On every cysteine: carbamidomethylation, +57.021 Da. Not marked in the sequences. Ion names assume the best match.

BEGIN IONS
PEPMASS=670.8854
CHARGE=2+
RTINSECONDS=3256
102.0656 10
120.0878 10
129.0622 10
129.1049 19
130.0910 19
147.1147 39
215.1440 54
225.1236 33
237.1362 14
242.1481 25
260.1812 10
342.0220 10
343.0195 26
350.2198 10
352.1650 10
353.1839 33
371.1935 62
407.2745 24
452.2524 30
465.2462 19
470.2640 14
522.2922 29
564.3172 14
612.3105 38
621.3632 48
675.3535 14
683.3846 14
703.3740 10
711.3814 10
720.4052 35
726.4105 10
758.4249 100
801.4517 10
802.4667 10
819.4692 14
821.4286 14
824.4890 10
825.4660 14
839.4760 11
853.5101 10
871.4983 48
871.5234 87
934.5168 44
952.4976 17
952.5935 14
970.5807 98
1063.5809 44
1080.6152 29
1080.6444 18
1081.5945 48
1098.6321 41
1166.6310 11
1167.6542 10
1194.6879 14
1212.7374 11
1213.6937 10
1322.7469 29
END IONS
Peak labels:
- y1, 147.1147
- y4, 522.2922
- y5, 621.3632
- y6, 758.4249
- y7, 871.4983
- y8, 970.5807
- y9, 1098.6321
- b3, 371.1935
- b4, 470.2640
- b6, 720.4052
- b7, 819.4692
- b8, 934.5168
- y7-H2O, 853.5101
- y9-H2O, 1080.6152
- y9-NH3, 1081.5945
- y10-NH3, 1194.6879
- b2-H2O, 225.1236
- b3-H2O, 353.1839
- b4-H2O, 452.2524
- b6-NH3, 703.3740
- b7-H2O, 801.4517
- int. HV, 237.1362
- int. VLH, 350.2198
- int. HVD, 352.1650
- int. LHVD, 465.2462
Candidate: ELQVLHVDFLK
Match confidence: secure
Other contenders: none
Chemical formula: C63H101N15O17
Monoisotopic mass: 1339.7500 Da
Precursor mass error: +4.7 ppm
Intensity explained: 57%
Neutral mass: 1339.756 Da

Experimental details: The study's record names Pan troglodytes and Pongo pygmaeus. Conditions of this sample: material: seminal plasma. Peptides were generated by digestion with trypsin. The mass spectrometer used for acquisition was Orbitrap Fusion.